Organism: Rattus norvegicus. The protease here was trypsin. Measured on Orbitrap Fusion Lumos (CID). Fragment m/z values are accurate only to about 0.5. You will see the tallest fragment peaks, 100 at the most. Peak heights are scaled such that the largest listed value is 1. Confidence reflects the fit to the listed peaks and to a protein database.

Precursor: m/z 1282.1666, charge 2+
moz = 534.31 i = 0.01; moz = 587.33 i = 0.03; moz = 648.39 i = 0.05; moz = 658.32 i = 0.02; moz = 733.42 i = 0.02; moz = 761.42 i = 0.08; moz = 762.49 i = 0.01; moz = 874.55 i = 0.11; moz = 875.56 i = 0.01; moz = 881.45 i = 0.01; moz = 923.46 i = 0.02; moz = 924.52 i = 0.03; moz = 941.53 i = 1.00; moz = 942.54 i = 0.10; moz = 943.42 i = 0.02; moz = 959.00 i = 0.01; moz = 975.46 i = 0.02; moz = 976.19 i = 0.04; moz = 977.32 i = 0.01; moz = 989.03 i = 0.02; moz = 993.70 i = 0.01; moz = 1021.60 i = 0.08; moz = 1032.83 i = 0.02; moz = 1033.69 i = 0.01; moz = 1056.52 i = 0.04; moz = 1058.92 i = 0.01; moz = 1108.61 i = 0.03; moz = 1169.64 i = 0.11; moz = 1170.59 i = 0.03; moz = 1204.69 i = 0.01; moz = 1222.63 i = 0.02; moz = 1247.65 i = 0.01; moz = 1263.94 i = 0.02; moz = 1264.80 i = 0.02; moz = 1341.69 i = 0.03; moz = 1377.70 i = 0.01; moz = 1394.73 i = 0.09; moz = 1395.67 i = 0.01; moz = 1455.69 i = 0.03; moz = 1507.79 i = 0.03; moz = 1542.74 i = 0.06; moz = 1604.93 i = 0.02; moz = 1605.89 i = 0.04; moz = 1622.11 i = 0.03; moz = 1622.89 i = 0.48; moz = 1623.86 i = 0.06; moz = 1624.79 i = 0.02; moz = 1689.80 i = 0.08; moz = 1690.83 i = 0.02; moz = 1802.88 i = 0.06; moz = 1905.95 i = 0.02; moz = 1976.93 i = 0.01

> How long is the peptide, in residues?
Number of residues: 22.

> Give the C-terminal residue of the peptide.
Arginine [R].

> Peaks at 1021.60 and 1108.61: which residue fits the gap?
A gap of 87.01 fits serine (S), residue mass 87.03.

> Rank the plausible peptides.
(tmtpro)-AASNIIFSNGDLDPWAGGGIQR
Probability: 99%

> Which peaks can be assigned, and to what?
587.33,y6
658.32,y7
941.53,y9
1056.52,y10
1169.64,y11
1341.69,y13
1455.69,y14
1542.74,y15
1689.80,y16
1802.88,y17
534.31,b3
648.39,b4
761.42,b5
874.55,b6
1021.60,b7
1108.61,b8
1222.63,b9
1394.73,b11
1507.79,b12
1622.89,b13
1905.95,b15
923.46,y9-18
924.52,y9-17
1204.69,b9-18
1377.70,b11-17
1604.93,b13-18
1605.89,b13-17
762.49,b5 M+1
875.56,b6 M+1
942.54,y9 M+1
1170.59,y11 M+1
1395.67,b11 M+1
1623.86,b13 M+1
1690.83,y16 M+1

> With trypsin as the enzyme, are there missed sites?
No, none.

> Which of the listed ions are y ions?
y6, y7, y9, y10, y11, y13, y14, y15, y16 and y17.